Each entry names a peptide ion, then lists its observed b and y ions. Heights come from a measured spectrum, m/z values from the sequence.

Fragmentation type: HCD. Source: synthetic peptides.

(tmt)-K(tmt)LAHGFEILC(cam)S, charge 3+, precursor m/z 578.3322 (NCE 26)
	106.050, 2 (y1)
	266.081, 42 (y2)
	350.760, 1 (b2^2)
	379.165, 5 (y3)
	454.808, 6 (b4^2)
	483.318, 3 (b5^2)
	556.853, 8 (b6^2)
	621.374, 69 (b7^2)
	677.916, 100 (b8^2)
	734.458, 81 (b9^2)
	814.473, 2 (b10^2)

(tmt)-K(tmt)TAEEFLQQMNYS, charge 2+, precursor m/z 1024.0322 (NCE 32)
	269.113, 6 (y2)
	383.156, 2 (y3)
	514.197, 1 (y4)
	582.837, 45 (b6^2)
	587.428, 12 (b1)
	639.379, 48 (b7^2)
	642.255, 1 (y5)
	688.476, 5 (b2)
	703.408, 88 (b8^2)
	759.513, 3 (b3)
	767.438, 100 (b9^2)
	832.958, 20 (b10^2)
	888.555, 10 (b4)
	889.979, 28 (b11^2)
	971.511, 9 (b12^2)
	1017.598, 17 (b5)
	1164.667, 22 (b6)
	1277.751, 22 (b7)
	1405.809, 14 (b8)
	1533.868, 5 (b9)

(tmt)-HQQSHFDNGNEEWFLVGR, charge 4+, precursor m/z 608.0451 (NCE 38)
	175.119, 46 (y1)
	184.118, 3 (b1^2)
	232.140, 35 (y2)
	248.147, 4 (b2^2)
	312.177, 7 (b3^2)
	331.209, 73 (y3)
	355.693, 6 (b4^2)
	367.229, 35 (b1)
	370.516, 5 (b7^3)
	408.530, 4 (b8^3)
	424.222, 43 (b5^2)
	427.537, 2 (b9^3)
	444.293, 95 (y4)
	495.288, 25 (b2)
	497.756, 17 (b6^2)
	555.270, 46 (b7^2)
	591.361, 100 (y5)
	612.291, 29 (b8^2)
	623.346, 29 (b3)
	640.802, 36 (b9^2)
	697.824, 35 (b10^2)
	710.378, 32 (b4)
	762.345, 15 (b11^2)
	777.441, 42 (y6)
	826.866, 7 (b12^2)
	847.437, 17 (b5)
	906.483, 8 (y7)
	994.506, 4 (b6)
	1109.533, 4 (b7)

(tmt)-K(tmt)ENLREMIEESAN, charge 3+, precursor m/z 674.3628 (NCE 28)
	133.061, 100 (y1)
	204.098, 31 (y2)
	291.130, 11 (y3)
	294.218, 4 (b1^2)
	358.739, 7 (b2^2)
	415.760, 2 (b3^2)
	420.173, 3 (y4)
	549.215, 3 (y5)
	550.353, 3 (b5^2)
	614.874, 5 (b6^2)
	680.395, 7 (b7^2)
	736.937, 16 (b8^2)
	801.458, 27 (b9^2)
	865.979, 47 (b10^2)
	909.495, 70 (b11^2)
	945.014, 66 (b12^2)

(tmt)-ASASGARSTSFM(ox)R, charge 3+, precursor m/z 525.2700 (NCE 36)
	175.119, 70 (y1)
	301.207, 13 (b1)
	388.239, 10 (b2)
	415.738, 35 (b7^2)
	459.276, 27 (b3)
	469.223, 3 (y3)
	509.778, 9 (b9^2)
	546.308, 26 (b4)
	553.294, 55 (b10^2)
	556.255, 12 (y4)
	603.330, 58 (b5)
	626.828, 100 (b11^2)
	637.301, 6 (y12^2)
	657.302, 7 (y5)
	674.367, 24 (b6)
	700.346, 22 (b12^2)
	744.334, 15 (y6)
	1105.580, 4 (b10)

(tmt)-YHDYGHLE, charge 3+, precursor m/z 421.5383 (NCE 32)
	148.060, 33 (y1)
	261.145, 23 (y2)
	265.650, 50 (b2^2)
	323.163, 60 (b3^2)
	393.234, 82 (b1)
	398.203, 9 (y3)
	404.695, 12 (b4^2)
	433.206, 44 (b5^2)
	435.691, 3 (y7^2)
	455.225, 10 (y4)
	501.735, 30 (b6^2)
	530.292, 22 (b2)
	558.277, 5 (b7^2)
	618.288, 8 (y5)
	645.319, 65 (b3)
	733.315, 10 (y6)
	808.383, 33 (b4)
	865.404, 100 (b5)

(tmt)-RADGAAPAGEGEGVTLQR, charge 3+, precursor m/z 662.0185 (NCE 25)
	175.119, 17 (y1)
	286.671, 80 (b3^2)
	303.178, 5 (y2)
	315.182, 3 (b4^2)
	337.203, 2 (y6^2)
	350.701, 6 (b5^2)
	386.219, 58 (b6^2)
	416.262, 7 (y3)
	430.235, 4 (y8^2)
	434.746, 30 (b7^2)
	470.264, 60 (b8^2)
	494.757, 2 (y9^2)
	498.775, 26 (b9^2)
	517.309, 30 (y4)
	523.267, 5 (y10^2)
	563.296, 96 (b10^2)
	572.335, 5 (b3)
	591.807, 26 (b11^2)
	607.312, 100 (y12^2)
	616.378, 9 (y5)
	629.357, 1 (b4)
	642.831, 11 (y13^2)
	673.399, 53 (y6)
	684.839, 27 (b13^2)
	700.394, 8 (b5)
	734.373, 33 (b14^2)
	771.431, 61 (b6)
	784.897, 15 (b15^2)
	802.442, 16 (y7)
	841.439, 10 (b16^2)
	859.463, 59 (y8)
	905.468, 18 (b17^2)
	939.521, 9 (b8)
	988.506, 11 (y9)
	996.542, 5 (b9)
	1045.527, 36 (y10)
	1116.564, 21 (y11)
	1125.585, 7 (b10)
	1182.606, 2 (b11)
	1213.617, 23 (y12)
	1284.654, 3 (y13)
	1412.713, 22 (y15)

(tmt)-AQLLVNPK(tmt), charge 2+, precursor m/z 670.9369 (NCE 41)
	301.207, 42 (b1)
	376.276, 30 (y1)
	429.266, 83 (b2)
	473.328, 100 (y2)
	542.350, 72 (b3)
	587.371, 22 (y3)
	655.434, 65 (b4)
	686.440, 10 (y4)
	754.502, 24 (b5)
	799.524, 6 (y5)
	868.545, 16 (b6)
	912.608, 3 (y6)

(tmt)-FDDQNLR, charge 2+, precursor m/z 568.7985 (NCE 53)
	175.119, 100 (y1)
	288.203, 17 (y2)
	377.239, 25 (b1)
	402.246, 7 (y3)
	492.266, 55 (b2)
	530.305, 26 (y4)
	607.292, 82 (b3)
	645.331, 11 (y5)
	735.351, 9 (b4)
	760.358, 3 (y6)
	849.394, 2 (b5)

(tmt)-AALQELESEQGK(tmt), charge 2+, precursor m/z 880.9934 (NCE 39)
	301.207, 77 (b1)
	372.244, 100 (b2)
	376.276, 27 (y1)
	433.297, 52 (y2)
	485.328, 64 (b3)
	561.356, 38 (y3)
	613.387, 44 (b4)
	690.398, 15 (y4)
	742.430, 63 (b5)
	777.430, 40 (y5)
	855.514, 25 (b6)
	906.473, 28 (y6)
	984.556, 29 (b7)
	1019.557, 21 (y7)
	1071.588, 12 (b8)
	1148.600, 17 (y8)
	1200.631, 9 (b9)
	1276.658, 10 (y9)
	1328.690, 5 (b10)
	1385.711, 3 (b11)
	1389.742, 5 (y10)
	1460.779, 6 (y11)

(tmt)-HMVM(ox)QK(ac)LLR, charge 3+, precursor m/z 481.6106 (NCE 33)
	175.119, 35 (y1)
	184.118, 6 (b1^2)
	249.638, 21 (b2^2)
	286.200, 2 (y4^2)
	288.203, 25 (y2)
	299.173, 20 (b3^2)
	367.229, 100 (b1)
	372.690, 14 (b4^2)
	401.287, 43 (y3)
	423.747, 2 (y6^2)
	498.270, 77 (b2)
	521.772, 2 (b6^2)
	571.393, 32 (y4)
	597.338, 32 (b3)
	699.451, 34 (y5)
	744.373, 3 (b4)
	846.487, 10 (y6)
	945.555, 2 (y7)

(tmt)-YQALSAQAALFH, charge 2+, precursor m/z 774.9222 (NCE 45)
	156.077, 100 (y1)
	303.145, 13 (y2)
	379.203, 1 (y7^2)
	393.234, 20 (b1)
	416.229, 1 (y3)
	521.292, 36 (b2)
	592.329, 50 (b3)
	705.413, 30 (b4)
	792.445, 25 (b5)
	863.482, 12 (b6)
	991.541, 11 (b7)
	1062.578, 4 (b8)
	1133.615, 1 (b9)

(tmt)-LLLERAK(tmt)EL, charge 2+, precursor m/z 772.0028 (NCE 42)
	132.102, 6 (y1)
	343.254, 100 (b1)
	423.274, 12 (y5^2)
	456.338, 56 (b2)
	569.422, 36 (b3)
	618.402, 19 (y3)
	641.934, 8 (b7^2)
	689.440, 36 (y4)
	698.465, 35 (b4)
	706.456, 21 (b8^2)
	845.541, 20 (y5)
	854.566, 14 (b5)
	925.603, 12 (b6)
	974.583, 12 (y6)
	1087.667, 27 (y7)
	1200.751, 22 (y8)

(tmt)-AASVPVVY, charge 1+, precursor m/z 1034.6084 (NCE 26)
	281.150, 1 (y2)
	301.207, 3 (b1)
	372.244, 6 (b2)
	459.276, 22 (b3)
	477.271, 7 (y4)
	558.345, 100 (b4)
	576.339, 1 (y5)
	655.398, 3 (b5)
	754.466, 16 (b6)
	853.534, 23 (b7)